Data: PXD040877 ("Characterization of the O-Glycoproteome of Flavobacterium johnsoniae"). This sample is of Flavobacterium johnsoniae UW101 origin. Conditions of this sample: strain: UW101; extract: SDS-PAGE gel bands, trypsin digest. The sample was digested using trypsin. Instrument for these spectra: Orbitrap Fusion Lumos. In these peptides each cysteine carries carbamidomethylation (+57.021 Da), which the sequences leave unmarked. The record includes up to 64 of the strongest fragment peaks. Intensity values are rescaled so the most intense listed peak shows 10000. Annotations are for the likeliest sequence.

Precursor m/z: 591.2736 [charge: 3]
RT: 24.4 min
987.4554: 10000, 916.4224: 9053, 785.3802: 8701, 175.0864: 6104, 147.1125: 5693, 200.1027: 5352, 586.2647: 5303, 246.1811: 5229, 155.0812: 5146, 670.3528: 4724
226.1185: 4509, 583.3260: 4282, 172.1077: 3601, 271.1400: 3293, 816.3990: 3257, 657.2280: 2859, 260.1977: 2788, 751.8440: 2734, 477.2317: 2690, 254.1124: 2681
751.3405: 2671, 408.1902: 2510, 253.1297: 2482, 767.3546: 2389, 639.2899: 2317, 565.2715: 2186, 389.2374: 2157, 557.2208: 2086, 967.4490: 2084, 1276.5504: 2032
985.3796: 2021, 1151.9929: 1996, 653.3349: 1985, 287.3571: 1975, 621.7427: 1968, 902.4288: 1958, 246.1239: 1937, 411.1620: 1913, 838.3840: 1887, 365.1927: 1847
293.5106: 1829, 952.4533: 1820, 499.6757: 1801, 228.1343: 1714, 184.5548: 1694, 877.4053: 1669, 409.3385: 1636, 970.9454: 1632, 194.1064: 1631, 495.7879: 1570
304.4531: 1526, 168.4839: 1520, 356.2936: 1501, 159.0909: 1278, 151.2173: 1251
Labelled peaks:
147.1125 → y1
260.1977 → y2
389.2374 → y3
583.3260 → y5
670.3528 → y6
785.3802 → y7
916.4224 → y8
987.4554 → y9
1276.5504 → y11
751.3405 → y14^2+
200.1027 → b2
271.1400 → b3
586.2647 → y10-H2O^2+
253.1297 → b3-H2O
254.1124 → b3-NH3
408.1902 → b5-NH3
565.2715 → b7-H2O
767.3546 → b8-H2O
838.3840 → b9-H2O
172.1077 → a2
155.0812 → int PG
226.1185 → int APG
411.1620 → int SGHE
159.0909 → imm. W
751.8440 → y14^2+ 13C
Rank 1: QAAPGASW(+15.99)AMDSGHEIK
How sure: fair, 80%
Also possible: QAAPGASWAM(+15.99)DSGHEIK [speculative, 15%]; QAAP(+15.99)GASWAMDSGHEIK [speculative, 5%]
Observed mass: 1770.799 Da